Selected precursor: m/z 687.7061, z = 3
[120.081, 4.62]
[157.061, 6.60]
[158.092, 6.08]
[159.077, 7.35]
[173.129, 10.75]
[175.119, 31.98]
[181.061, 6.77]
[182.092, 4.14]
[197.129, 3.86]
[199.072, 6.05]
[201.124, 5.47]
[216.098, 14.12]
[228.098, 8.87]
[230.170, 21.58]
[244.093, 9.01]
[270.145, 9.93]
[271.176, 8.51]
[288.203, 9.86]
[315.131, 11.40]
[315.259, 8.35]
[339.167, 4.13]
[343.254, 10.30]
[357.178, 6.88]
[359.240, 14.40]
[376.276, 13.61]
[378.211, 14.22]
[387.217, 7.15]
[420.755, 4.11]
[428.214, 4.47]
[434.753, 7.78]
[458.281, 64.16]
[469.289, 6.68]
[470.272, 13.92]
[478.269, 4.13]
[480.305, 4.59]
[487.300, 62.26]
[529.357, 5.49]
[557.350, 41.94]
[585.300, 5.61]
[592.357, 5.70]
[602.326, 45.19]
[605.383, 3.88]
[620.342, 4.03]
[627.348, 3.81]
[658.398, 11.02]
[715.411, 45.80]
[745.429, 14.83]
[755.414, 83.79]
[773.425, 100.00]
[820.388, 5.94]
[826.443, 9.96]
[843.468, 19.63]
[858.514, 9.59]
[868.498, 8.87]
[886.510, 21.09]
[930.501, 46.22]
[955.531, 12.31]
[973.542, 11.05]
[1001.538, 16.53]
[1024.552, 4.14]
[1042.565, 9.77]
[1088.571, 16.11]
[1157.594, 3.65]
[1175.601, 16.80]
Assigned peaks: 158.092 y1-NH3 | 159.077 int SA | 173.129 int SL-CO | 175.119 y1 | 201.124 int SL | 216.098 int SQ | 230.170 whole tag | 244.093 int DQ | 271.176 y2-NH3 | 288.203 y2 | 315.131 int DQA | 315.259 a1 | 343.254 b1 | 357.178 int QLD | 359.240 y3 | 428.214 int LDQA | 458.281 b2 | 469.289 y4-H2O | 470.272 y4-NH3 | 487.300 y4 | 529.357 a3 | 557.350 b3 | 585.300 y5-NH3 | 602.326 y5 | 715.411 y6 | 745.429 a5 | 755.414 b5-H2O | 773.425 b5 | 826.443 y7-NH3 | 843.468 y7 | 858.514 a6 | 868.498 b6-H2O | 886.510 b6 | 930.501 y8 | 955.531 b7-H2O | 973.542 b7 | 1001.538 y9 | 1042.565 b8-H2O | 1088.571 y10 | 1157.594 y11-H2O | 1175.601 y11
Proposed sequence: [TMT6plex]-IDVESLSSASQLDQALR 99%
Chemical formula: C84[13C]4H150N23[15N]O32
Mass error: +0.6 ppm
Explained intensity: 85%
Bonds covered: 15 of 16
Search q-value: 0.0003
Order taken from the database: E4-S5

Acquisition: Material from Homo sapiens was analysed. Recorded for this sample: material: lung tissue; clinical group: never-smoker lung adenocarcinoma without EGFR or ALK alteration; extract: tryptic peptides, high-pH reversed-phase fraction, global proteome; fraction: 15. Protein cleavage by trypsin. Data were collected with HCD fragmentation on Q Exactive.